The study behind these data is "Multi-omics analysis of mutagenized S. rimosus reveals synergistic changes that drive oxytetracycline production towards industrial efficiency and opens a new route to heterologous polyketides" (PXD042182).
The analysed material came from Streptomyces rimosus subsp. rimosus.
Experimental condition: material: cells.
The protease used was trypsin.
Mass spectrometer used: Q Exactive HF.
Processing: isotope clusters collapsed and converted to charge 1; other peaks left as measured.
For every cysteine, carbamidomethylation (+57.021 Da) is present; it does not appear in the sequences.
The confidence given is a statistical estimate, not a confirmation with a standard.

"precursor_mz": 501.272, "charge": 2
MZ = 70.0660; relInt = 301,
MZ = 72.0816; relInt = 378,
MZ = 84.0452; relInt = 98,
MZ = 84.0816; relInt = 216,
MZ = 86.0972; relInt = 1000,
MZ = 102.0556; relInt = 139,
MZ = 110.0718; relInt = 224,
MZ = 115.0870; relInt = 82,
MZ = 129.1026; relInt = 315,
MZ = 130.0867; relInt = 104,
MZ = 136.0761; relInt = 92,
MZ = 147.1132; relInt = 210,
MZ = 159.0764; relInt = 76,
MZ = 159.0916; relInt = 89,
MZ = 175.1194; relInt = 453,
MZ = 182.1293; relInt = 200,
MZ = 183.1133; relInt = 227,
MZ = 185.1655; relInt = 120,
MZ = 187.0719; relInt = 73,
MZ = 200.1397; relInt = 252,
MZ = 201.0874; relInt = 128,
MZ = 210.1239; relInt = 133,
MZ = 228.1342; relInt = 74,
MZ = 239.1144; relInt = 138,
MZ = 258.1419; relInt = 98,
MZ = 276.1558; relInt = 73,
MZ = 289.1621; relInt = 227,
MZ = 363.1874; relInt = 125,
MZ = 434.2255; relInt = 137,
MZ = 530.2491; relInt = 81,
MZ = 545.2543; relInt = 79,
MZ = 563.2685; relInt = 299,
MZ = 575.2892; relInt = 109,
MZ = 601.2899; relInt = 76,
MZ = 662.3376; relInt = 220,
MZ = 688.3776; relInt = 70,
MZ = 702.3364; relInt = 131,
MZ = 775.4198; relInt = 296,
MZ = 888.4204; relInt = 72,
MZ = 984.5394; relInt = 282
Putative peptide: AELLASQNR
Reliability: 99%
Close rivals: none
Modified residues: none; Formula: C41H72N14O15; Theoretical neutral mass: 1000.5302 Da; Bonds covered: 5 of 8; Residues the ladder does not order: A1-E2, A5-Q7
Assignments:
mz,ion
175.1194,y1
289.1621,y2
575.2892,y5
688.3776,y6
201.0874,b2
84.0452,Imm-E-H2O
86.0972,Imm-L/I
102.0556,Imm-E